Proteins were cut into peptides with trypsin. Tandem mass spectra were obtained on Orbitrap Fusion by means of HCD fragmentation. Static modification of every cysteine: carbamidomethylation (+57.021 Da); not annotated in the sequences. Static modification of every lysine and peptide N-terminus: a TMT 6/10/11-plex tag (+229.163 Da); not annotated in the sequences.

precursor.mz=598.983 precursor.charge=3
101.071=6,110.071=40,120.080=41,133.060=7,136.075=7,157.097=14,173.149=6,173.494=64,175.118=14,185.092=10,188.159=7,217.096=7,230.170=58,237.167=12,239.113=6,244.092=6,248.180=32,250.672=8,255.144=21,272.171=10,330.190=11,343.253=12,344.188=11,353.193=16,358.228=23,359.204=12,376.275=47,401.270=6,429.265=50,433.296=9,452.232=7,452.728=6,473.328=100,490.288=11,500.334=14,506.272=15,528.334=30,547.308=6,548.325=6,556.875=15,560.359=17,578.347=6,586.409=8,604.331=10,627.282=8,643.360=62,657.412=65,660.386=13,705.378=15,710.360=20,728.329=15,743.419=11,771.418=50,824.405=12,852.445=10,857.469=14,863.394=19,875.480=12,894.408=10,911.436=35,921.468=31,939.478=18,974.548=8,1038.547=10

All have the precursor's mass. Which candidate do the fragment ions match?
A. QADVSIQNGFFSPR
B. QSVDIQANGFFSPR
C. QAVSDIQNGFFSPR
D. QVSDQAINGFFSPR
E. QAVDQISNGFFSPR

E, namely QAVDQISNGFFSPR. A count of matched b and y ions gives 9 for A, 7 for B, 9 for C, 7 for D and 12 for E.

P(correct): 99%
Fragment matches: b4 643.360, tag ion 230.170, b5 771.418, b2 429.265, imm F 120.080, y8 911.436, b3 528.334, b1 358.228, y2-NH3 255.144, y6 710.360, y4 506.272, a3 500.334, y1 175.118, y3 359.204, y7 824.405, a5 743.419, y8-NH3 894.408, y2 272.171, a2 401.270, imm Q 101.071
Further peaks fit a co-eluting peptide: IM(ox)NTFSVVPSPK [z=3] - y1 376.275, y2 473.328, b2 490.288, y3 560.359, b3 604.331, y4 657.412, b4 705.378, b5 852.445, b6 939.478, b7 1038.547